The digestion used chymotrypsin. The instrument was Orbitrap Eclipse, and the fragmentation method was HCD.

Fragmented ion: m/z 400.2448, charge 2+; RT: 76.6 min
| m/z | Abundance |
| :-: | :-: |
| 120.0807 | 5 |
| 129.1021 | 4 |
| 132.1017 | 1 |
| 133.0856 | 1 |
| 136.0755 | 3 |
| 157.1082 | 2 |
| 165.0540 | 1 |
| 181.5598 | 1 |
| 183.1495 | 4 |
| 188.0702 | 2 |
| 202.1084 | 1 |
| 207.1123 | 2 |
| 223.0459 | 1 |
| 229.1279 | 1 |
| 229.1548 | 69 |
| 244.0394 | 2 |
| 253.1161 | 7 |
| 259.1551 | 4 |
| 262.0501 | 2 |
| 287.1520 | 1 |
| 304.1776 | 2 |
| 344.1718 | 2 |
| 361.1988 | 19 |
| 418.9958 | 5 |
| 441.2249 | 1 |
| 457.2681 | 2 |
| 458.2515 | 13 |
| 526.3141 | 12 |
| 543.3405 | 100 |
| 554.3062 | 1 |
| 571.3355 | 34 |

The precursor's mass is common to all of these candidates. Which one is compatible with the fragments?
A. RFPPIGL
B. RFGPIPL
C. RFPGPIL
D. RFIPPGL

The answer is B.

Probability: 0.99
Annotation: 120.0807 = imm. F; 132.1017 = y_1; 229.1548 = y_2; 287.1520 = b_2-NH3; 304.1776 = b_2; 344.1718 = b_3-NH3; 361.1988 = b_3; 441.2249 = b_4-NH3; 458.2515 = b_4; 543.3405 = a_5; 554.3062 = b_5-NH3; 571.3355 = b_5